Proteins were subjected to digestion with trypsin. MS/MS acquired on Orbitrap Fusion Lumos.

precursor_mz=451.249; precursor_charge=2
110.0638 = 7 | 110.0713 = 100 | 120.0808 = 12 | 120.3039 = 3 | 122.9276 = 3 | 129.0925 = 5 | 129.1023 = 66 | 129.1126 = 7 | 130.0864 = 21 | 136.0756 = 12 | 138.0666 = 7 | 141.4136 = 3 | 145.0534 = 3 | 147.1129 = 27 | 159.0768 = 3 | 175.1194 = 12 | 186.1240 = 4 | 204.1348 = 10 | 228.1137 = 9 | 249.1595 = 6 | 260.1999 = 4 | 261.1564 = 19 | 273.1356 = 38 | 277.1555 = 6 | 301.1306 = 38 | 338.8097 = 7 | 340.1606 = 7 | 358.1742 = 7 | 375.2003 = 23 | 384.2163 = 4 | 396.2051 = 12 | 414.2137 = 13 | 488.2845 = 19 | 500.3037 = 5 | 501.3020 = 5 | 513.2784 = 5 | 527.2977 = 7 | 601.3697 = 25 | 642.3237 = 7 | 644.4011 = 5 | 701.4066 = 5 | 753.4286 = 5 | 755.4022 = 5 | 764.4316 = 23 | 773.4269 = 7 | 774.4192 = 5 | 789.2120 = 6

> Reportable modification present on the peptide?
No, nothing to report.

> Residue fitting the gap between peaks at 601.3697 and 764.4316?
The interval measures 163.0619 and matches tyrosine (Y), residue mass 163.0633.

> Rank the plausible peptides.
HYILNGGK (very high)

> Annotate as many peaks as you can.
immonium H (110.0713) | y1-H2O (129.1023) | a2 (273.1356) | b2 (301.1306) | y1 (147.1129) | y6 (601.3697) | y7 (764.4316) | y4 (375.2003) | y1-NH3 (130.0864) | y5 (488.2845) | y3 (261.1564) | b3 (414.2137) | b3-H2O (396.2051) | immonium Y (136.0756) | y2 (204.1348) | b4 (527.2977) | y4-NH3 (358.1742) | int YI-CO (249.1595) | int YI (277.1555) | y2-H2O (186.1240)

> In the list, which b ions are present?
b2, b3 and b4.